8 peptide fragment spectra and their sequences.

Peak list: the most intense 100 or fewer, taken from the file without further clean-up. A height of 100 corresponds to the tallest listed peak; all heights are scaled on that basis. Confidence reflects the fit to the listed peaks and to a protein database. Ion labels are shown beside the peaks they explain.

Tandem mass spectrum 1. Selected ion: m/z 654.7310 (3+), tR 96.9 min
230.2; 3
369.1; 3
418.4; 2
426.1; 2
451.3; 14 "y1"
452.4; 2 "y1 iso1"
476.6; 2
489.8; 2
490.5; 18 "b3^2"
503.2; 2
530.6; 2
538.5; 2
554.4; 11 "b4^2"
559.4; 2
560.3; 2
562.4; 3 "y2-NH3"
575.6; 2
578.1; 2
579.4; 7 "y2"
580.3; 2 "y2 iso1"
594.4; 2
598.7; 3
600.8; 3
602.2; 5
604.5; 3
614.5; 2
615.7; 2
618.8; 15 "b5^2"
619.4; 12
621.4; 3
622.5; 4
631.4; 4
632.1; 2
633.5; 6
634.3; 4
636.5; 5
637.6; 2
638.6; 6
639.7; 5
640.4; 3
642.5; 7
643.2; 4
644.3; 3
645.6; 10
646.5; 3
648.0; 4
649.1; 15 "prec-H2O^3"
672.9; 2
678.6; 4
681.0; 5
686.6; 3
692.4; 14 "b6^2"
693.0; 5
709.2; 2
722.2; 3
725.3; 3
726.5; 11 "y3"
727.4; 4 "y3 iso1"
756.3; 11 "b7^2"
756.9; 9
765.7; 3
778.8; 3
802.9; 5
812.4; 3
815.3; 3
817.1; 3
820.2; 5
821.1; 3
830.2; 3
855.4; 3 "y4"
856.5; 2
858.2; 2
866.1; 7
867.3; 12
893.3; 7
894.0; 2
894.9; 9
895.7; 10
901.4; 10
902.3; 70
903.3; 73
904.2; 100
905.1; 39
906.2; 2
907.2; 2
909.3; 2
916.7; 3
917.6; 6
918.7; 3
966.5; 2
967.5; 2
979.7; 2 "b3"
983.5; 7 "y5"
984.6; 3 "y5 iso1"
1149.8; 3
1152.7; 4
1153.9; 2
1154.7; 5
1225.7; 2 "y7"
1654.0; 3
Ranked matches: {"[TMTpro]-K[TMTpro]LEQEFQK[TMTpro]": "near certain"}
Chemical formula: C71[13C]21H151N15[15N]6O24
Monoisotopic mass: 1961.1767 Da
From protein: Testis-expressed protein 2 (TEX2, Q8IWB9)
Precursor neutral mass: 1961.171 Da

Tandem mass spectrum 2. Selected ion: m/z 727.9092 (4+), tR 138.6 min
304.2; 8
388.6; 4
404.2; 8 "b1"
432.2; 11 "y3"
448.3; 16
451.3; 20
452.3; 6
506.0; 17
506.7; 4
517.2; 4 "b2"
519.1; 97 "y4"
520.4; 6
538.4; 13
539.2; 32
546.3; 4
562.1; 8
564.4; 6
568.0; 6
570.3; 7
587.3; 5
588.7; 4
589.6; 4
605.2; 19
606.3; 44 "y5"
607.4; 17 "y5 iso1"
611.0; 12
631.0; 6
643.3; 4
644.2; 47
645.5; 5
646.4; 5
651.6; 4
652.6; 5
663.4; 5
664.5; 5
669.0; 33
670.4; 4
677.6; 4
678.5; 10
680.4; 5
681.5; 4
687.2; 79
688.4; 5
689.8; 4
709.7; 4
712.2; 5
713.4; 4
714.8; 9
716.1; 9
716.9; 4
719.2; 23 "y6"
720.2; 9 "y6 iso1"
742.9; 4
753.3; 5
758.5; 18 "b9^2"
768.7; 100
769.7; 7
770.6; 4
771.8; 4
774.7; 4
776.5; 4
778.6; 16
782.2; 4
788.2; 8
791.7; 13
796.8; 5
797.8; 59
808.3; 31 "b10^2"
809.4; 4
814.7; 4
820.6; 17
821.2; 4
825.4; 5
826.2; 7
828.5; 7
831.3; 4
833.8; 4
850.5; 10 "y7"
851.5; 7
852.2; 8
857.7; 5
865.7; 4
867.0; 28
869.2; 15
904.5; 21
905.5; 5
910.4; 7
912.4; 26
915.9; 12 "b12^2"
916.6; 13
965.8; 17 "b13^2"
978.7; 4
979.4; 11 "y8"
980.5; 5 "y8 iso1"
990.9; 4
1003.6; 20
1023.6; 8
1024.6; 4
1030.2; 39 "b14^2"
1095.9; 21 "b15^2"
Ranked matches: {"[TMTpro]-VLSK[TMTpro]PPEGVVSEVEMLSSQER": "near certain"}
Chemical formula: C114[13C]14H216N28[15N]4O41S
Monoisotopic mass: 2907.5873 Da
From protein: A-kinase anchor protein 12 (AKAP12, Q02952)
Precursor neutral mass: 2907.608 Da

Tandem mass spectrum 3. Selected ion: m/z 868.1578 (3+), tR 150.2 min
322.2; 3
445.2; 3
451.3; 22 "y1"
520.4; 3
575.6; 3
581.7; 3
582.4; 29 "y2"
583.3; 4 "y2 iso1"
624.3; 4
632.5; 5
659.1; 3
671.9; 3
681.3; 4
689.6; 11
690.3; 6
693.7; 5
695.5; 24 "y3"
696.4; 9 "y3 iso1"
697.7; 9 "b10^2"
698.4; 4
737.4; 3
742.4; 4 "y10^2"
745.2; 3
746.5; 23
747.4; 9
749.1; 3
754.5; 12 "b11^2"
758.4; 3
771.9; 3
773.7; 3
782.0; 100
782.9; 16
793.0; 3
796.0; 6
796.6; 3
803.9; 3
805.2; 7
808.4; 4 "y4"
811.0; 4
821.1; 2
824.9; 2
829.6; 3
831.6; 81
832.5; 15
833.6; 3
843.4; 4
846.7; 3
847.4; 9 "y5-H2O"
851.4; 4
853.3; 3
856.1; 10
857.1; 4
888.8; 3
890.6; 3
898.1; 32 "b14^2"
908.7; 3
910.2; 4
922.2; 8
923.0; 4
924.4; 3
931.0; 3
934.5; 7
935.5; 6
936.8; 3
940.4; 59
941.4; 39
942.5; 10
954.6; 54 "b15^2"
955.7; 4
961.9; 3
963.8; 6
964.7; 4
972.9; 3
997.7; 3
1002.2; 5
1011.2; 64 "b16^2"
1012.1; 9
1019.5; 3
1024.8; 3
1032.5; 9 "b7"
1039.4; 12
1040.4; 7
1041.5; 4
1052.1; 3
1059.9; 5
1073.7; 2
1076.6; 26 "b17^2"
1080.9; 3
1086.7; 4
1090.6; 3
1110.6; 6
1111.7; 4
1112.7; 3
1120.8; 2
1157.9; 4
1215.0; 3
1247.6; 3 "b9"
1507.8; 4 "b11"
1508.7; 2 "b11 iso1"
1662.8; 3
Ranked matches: {"[TMTpro]-ITDIGEVSQFLTEGIIMK[TMTpro]": "very likely"}
Chemical formula: C105[13C]14H198N22[15N]4O35S
Monoisotopic mass: 2601.4585 Da
From protein: Hepatocyte growth factor receptor (MET, P08581)
Precursor neutral mass: 2601.452 Da

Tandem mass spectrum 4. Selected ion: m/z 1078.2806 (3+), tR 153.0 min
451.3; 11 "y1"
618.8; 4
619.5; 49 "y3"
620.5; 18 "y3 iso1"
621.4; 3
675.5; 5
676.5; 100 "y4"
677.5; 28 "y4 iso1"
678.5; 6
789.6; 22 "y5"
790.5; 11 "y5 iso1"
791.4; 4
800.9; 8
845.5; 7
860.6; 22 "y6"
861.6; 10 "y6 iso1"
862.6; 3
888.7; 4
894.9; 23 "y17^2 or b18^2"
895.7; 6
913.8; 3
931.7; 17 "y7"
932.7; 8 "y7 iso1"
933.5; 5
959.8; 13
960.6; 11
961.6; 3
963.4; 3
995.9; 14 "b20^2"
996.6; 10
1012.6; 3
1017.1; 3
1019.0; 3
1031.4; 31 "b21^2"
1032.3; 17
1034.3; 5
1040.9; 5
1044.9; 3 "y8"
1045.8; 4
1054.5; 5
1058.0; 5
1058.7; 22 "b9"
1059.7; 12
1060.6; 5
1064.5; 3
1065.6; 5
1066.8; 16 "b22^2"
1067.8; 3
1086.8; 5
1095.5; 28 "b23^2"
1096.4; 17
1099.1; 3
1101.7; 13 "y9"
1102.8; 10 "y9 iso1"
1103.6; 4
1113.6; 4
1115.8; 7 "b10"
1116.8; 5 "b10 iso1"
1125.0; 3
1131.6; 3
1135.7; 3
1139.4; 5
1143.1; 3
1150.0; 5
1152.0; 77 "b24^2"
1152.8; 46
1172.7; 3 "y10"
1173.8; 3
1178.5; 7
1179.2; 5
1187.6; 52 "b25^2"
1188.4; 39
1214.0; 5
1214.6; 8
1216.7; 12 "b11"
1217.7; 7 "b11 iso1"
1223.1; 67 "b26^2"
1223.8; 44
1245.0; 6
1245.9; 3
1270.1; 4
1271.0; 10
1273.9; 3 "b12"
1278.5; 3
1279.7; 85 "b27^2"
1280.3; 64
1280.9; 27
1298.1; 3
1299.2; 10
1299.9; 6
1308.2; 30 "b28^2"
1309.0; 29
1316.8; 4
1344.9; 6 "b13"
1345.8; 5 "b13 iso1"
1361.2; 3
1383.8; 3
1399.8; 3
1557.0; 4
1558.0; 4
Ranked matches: {"[TMTpro]-AAEAVAAAVGTGATTAAVMAAAGIAAIGPAK[TMTpro]": "near certain"}
Chemical formula: C129[13C]14H244N34[15N]4O43S
Monoisotopic mass: 3231.8146 Da
From protein: Microtubule-associated protein 1B (MAP1B, P46821)
Precursor neutral mass: 3231.820 Da

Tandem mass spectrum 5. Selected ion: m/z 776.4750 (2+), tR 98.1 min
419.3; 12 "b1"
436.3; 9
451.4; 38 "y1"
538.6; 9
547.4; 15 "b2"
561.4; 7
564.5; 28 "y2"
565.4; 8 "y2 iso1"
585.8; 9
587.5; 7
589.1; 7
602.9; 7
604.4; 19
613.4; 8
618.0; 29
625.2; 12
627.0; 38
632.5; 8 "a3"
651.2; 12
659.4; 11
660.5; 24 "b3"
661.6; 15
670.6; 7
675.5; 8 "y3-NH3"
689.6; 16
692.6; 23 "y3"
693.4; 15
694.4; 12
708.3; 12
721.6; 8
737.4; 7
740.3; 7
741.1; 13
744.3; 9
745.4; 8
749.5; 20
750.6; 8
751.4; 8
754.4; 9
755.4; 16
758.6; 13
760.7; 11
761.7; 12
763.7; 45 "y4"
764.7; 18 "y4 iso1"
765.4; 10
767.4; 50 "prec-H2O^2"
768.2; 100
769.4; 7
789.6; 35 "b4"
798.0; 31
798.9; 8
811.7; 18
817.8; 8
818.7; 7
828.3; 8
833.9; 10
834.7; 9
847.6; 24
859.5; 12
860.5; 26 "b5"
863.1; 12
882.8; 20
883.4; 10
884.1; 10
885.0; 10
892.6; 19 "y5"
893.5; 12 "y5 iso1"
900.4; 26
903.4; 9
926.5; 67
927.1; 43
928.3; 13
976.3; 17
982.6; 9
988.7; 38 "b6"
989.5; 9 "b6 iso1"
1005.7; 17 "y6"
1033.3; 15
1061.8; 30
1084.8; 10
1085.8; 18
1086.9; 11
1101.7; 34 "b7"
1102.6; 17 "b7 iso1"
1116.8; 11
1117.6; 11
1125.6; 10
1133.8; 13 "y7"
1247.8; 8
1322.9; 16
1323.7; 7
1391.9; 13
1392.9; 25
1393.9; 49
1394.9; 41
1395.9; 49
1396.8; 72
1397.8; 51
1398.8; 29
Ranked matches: {"[TMTpro]-NQLEAQLK[TMTpro]": "near certain"}
Chemical formula: C56[13C]14H120N14[15N]4O20
Monoisotopic mass: 1550.9277 Da
From protein: Centrosome-associated protein 350 (CEP350, Q5VT06)
Precursor neutral mass: 1550.935 Da

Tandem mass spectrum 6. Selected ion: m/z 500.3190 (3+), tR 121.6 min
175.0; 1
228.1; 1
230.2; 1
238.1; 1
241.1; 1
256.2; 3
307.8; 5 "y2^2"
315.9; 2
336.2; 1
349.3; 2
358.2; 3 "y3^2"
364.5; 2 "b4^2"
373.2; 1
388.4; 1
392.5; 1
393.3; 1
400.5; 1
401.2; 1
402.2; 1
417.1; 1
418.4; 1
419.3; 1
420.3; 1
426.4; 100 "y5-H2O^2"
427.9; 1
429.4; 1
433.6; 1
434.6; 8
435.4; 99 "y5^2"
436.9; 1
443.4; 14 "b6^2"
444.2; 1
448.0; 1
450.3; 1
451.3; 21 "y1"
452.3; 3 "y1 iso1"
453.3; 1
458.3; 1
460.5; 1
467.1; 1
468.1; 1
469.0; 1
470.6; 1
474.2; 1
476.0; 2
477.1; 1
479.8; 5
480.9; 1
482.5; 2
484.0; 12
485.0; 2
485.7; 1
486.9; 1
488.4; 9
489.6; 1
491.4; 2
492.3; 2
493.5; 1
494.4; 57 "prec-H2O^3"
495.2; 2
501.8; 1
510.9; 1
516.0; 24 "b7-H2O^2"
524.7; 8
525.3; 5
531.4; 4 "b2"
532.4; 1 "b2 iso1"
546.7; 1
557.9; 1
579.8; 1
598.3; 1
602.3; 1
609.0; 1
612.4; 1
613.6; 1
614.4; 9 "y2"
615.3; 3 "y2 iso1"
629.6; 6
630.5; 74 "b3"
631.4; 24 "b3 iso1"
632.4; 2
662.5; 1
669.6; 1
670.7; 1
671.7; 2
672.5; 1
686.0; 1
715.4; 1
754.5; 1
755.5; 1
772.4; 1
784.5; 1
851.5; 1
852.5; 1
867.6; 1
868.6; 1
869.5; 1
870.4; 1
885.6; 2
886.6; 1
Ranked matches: {"[TMTpro]-LLVPGTYK[TMTpro]": "near certain"}
Chemical formula: C59[13C]14H121N11[15N]4O17
Monoisotopic mass: 1497.9416 Da
From protein: Carboxypeptidase D (CPD, O75976)
Precursor neutral mass: 1497.935 Da

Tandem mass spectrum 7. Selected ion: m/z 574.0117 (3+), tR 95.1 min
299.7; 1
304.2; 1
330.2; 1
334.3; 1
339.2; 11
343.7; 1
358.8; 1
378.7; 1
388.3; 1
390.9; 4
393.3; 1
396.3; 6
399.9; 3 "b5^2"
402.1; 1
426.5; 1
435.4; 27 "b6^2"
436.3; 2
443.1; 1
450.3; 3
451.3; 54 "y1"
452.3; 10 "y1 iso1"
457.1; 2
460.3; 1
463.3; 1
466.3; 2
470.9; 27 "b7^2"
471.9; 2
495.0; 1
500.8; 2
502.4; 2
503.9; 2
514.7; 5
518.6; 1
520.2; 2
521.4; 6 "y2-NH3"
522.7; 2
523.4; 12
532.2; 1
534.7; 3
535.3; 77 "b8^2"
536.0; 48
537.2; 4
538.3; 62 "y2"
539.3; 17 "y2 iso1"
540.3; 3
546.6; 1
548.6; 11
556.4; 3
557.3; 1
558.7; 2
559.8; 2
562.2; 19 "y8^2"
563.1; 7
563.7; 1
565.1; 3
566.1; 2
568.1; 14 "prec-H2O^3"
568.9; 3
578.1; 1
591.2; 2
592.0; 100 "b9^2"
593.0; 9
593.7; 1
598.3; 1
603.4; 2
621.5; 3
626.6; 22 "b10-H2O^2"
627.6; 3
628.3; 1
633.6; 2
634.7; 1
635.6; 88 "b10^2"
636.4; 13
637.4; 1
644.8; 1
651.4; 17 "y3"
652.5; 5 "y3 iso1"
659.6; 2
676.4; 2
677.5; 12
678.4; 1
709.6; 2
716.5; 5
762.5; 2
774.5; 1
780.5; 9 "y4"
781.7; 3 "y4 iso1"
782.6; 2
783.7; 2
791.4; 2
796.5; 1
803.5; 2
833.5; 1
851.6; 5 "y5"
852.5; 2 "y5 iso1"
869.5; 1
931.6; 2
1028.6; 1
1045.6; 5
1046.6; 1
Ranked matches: {"[TMTpro]-GHVSLAAELSK[TMTpro]": "near certain"}
Chemical formula: C64[13C]14H132N16[15N]4O22
Monoisotopic mass: 1719.0176 Da
From protein: E3 SUMO-protein ligase RanBP2 (RANBP2, P49792)
Precursor neutral mass: 1719.013 Da

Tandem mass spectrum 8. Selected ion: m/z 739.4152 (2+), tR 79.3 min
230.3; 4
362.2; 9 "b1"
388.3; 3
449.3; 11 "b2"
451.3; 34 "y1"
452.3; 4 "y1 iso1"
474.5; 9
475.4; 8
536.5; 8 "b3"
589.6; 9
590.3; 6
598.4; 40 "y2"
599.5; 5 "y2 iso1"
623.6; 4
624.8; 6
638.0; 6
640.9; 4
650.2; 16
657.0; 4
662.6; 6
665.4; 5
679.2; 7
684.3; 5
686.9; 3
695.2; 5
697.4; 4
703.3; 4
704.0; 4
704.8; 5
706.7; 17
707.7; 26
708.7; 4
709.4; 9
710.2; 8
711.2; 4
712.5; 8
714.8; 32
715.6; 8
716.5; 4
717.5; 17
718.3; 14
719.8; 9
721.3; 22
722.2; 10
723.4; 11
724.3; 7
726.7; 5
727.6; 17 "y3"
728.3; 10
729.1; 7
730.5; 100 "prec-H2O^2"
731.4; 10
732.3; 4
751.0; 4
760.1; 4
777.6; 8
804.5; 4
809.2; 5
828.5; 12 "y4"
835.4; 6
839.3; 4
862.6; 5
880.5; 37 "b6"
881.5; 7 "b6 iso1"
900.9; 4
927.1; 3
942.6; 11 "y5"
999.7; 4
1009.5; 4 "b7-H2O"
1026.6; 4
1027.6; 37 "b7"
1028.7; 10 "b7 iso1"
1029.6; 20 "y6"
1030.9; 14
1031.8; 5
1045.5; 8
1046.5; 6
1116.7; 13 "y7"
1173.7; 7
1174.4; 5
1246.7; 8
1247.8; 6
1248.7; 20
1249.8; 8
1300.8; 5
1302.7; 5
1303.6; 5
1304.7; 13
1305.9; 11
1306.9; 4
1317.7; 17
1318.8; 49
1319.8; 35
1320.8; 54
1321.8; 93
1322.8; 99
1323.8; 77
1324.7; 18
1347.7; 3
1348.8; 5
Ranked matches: {"[TMTpro]-GSSNTEFK[TMTpro]": "near certain"}
Chemical formula: C52[13C]14H106N12[15N]4O21
Monoisotopic mass: 1476.8070 Da
Precursor neutral mass: 1476.816 Da

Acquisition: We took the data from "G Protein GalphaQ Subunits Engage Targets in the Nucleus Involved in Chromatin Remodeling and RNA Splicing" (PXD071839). organism=Homo sapiens. The proteins were cleaved with trypsin. Precursors were fragmented using CID; instrument: Orbitrap Fusion. Low-resolution MS/MS; allow 0.5 m/z on fragment masses.